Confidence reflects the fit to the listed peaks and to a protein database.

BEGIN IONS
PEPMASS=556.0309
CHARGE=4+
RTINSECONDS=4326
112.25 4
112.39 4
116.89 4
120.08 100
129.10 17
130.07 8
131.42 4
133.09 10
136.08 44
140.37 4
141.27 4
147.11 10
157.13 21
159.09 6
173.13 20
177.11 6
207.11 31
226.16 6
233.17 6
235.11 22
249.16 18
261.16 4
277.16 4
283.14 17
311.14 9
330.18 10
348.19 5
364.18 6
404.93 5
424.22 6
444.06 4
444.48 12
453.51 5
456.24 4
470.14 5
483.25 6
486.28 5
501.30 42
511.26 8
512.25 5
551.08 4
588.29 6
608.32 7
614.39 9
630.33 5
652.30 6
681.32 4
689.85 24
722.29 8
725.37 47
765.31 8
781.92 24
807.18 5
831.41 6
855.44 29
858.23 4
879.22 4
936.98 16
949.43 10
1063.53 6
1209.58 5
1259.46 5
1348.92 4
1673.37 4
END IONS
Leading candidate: FSLYFLAYEDKNDIPKEK at M+1, highly likely, 90%
Mods: none; Monoisotopic mass: 2219.1150 Da; Bond coverage: 11 of 17; Protein: Lactoylglutathione lyase (GLO1, Q04760); Residues: 68-85; Observed mass: 2220.094 Da (M+1 peak); Order taken from the database: F1-S2, E9-D10, K11-D13, P15-E17
Fragment ions: y1 147.11; y4 501.30; y5 614.39; y8(2+) 486.28; y10(2+) 608.32; y11(2+) 689.85; y12(2+) 725.37; y13(2+) 781.92; y14(2+) 855.44; y15(2+) 936.98; b2 235.11; b3 348.19; b4 511.26; y1-H2O 129.10; b3-H2O 330.18; a2 207.11; internal PK 226.16; internal FL-CO 233.17; internal LY-CO 249.16; internal FL 261.16; internal LY 277.16; internal YF-CO 283.14; internal YF 311.14; internal LYF 424.22; Imm-F 120.08; Imm-Y 136.08

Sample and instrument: The sample was obtained from Homo sapiens. For digestion, trypsin was used. The spectra were recorded with HCD fragmentation.